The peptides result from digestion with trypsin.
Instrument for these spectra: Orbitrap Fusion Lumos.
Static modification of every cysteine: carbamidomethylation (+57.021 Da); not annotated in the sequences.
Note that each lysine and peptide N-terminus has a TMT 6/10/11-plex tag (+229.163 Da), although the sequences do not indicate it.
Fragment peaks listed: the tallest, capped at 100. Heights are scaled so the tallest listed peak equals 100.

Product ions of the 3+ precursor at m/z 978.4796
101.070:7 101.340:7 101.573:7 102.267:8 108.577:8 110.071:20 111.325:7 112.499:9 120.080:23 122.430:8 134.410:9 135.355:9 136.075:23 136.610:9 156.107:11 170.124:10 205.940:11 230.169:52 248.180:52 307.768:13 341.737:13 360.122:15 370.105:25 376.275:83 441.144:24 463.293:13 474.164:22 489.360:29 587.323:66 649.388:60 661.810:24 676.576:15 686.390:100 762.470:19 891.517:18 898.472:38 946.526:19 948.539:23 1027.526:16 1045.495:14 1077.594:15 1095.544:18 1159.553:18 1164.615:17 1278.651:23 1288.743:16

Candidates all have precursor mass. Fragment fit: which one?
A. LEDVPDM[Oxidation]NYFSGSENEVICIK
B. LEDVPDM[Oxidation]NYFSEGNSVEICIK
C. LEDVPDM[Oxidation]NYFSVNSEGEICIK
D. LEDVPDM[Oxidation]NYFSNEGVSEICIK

C.

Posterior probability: 0.99
Peak assignments:
mz,ion
120.080,immonium F
136.075,immonium Y
230.169,cleaved tag
360.122,internal PDM[Oxidation]
376.275,y1
474.164,internal PDM[Oxidation]N
489.360,y2
587.323,b3
649.388,y3
686.390,b4
762.470,y4
891.517,y5
898.472,b6
948.539,y6
1045.495,b7
1077.594,y7
1095.544,b8-CH4SO
1159.553,b8
1164.615,y8
1278.651,y9